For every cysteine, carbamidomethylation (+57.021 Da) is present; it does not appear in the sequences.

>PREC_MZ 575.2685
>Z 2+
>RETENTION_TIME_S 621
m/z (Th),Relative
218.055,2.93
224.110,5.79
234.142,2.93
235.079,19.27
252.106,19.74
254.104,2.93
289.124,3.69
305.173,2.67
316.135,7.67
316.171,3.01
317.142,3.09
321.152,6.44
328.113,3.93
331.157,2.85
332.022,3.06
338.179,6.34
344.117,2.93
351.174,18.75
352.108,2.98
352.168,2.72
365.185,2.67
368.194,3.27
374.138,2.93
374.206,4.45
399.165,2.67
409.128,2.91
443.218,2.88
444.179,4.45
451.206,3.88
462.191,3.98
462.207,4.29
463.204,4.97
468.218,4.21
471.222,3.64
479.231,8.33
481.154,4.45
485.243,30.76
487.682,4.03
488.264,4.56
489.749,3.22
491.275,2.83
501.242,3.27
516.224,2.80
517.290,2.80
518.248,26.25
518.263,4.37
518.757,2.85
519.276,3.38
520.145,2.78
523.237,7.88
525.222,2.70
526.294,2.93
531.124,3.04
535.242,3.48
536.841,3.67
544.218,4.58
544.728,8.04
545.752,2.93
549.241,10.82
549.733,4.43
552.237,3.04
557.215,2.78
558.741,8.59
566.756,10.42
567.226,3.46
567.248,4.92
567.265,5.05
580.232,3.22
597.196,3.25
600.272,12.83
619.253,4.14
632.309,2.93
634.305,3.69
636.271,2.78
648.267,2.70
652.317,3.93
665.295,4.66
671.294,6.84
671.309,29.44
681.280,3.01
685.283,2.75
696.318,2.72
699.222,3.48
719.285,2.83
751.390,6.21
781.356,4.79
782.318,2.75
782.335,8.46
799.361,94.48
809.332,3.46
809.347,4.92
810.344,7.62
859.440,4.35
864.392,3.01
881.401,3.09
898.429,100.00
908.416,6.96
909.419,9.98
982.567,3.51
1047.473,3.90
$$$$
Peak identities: 338.179 -> y2, 485.243 -> y3, 600.272 -> y4, 671.309 -> y5, 799.361 -> y6, 898.429 -> y7, 518.248 -> y8^2, 252.106 -> b2, 351.174 -> b3, 479.231 -> b4, 665.295 -> b6, 321.152 -> y2-NH3, 468.218 -> y3-NH3, 781.356 -> y6-H2O, 782.335 -> y6-NH3, 881.401 -> y7-NH3, 235.079 -> b2-NH3, 462.207 -> b4-NH3, 648.267 -> b6-NH3, 224.110 -> a2, 566.756 -> parent-NH3^2, 462.191 -> int QADF
Call: NHVQADFYR [0.99]
Mods: none
Elemental formula: C51H72N16O15
Mass error: -12.0 ppm
Backbone bonds with an ion: 7 of 8
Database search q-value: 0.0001
Measured neutral mass: 1148.522 Da
Peptide ends: one end was not made by the enzyme
Order not shown by the fragments: Y8-R9

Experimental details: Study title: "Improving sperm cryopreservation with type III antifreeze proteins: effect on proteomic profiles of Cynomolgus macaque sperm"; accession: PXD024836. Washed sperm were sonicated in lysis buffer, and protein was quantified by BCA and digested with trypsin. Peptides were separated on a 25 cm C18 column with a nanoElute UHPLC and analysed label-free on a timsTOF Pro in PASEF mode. Experimental condition: organism: Macaca fascicularis; material: sperm. Protease for the digest: trypsin. What were the spectra measured on? timsTOF Pro.